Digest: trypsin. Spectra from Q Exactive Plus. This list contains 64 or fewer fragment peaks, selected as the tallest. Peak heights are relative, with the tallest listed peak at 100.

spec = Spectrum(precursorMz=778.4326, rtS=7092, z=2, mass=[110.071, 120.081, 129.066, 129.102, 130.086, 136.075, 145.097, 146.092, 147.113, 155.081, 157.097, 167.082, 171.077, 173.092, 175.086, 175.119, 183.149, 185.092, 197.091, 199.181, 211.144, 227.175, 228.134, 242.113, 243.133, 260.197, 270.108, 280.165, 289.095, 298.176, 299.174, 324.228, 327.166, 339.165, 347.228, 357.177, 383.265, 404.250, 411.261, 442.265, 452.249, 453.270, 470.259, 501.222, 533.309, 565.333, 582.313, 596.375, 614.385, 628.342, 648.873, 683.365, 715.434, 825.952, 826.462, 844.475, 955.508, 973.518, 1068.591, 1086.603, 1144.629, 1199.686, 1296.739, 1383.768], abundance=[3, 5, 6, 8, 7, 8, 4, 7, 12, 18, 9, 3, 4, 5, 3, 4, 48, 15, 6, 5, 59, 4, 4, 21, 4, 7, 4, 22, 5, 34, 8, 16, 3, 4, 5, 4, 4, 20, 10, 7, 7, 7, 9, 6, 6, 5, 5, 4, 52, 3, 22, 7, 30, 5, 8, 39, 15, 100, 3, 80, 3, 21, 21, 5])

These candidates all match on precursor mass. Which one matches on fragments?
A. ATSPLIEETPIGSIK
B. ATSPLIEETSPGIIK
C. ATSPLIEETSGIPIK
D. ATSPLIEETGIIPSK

A, ATSPLIEETPIGSIK.

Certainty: 99%
Peak labels: y9 = 973.518 | y10 = 1086.603 | int. PL = 211.144 | y6 = 614.385 | int. PL-28 = 183.149 | y8 = 844.475 | int. SPL = 298.176 | y7 = 715.434 | int. SPL-18 = 280.165 | y12^2+ = 648.873 | b3-18 = 242.113 | y12 = 1296.739 | y11 = 1199.686 | y4 = 404.250 | b2-18 = 155.081 | int. PLI = 324.228 | int. SP = 185.092 | y9-18 = 955.508 | y1 = 147.113 | int. SPLI = 411.261 | int. SP-28 = 157.097 | b5 = 470.259 | y1-18 = 129.102 | y8-18 = 826.462 | b5-18 = 452.249 | y2 = 260.197 | int. PLIE = 453.270 | y1-17 = 130.086 | a5 = 442.265 | int. LI-28 = 199.181 | y13 = 1383.768 | b2 = 173.092 | int. PLIEE = 582.313 | b6-18 = 565.333 | y3 = 347.228 | b4 = 357.177 | b4-18 = 339.165 | int. LI = 227.175 | int. IE = 243.133 | y6-18 = 596.375 | a2 = 145.097 | y10-18 = 1068.591 | int. SP-18 = 167.082